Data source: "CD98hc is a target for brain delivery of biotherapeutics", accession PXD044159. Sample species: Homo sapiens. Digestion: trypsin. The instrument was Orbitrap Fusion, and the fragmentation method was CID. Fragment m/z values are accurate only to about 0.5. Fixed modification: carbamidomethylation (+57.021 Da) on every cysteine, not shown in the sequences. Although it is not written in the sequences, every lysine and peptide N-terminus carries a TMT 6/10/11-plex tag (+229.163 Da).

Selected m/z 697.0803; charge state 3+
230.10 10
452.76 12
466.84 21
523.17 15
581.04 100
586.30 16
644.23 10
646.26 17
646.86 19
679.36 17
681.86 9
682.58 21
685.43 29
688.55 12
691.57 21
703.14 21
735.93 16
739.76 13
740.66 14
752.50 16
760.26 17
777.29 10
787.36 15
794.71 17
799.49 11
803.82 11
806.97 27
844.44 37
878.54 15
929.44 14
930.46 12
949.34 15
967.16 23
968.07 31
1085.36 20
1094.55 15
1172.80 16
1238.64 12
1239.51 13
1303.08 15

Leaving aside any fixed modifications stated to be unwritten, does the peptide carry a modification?
No.

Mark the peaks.
466.84: b4(2+)
523.17: y9(2+) or b5(2+)
581.04: b6(2+)
646.86: b7(2+)
685.43: y6
688.55: b2
703.14: b8(2+)
760.26: b9(2+)
794.71: b10-H2O(2+)
803.82: b10(2+)
844.44: b11-H2O(2+) or b11-NH3(2+)
929.44: y8
949.34: b13-H2O(2+)

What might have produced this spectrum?
KTPFIDMINSVPLR
Assignment confidence: 99%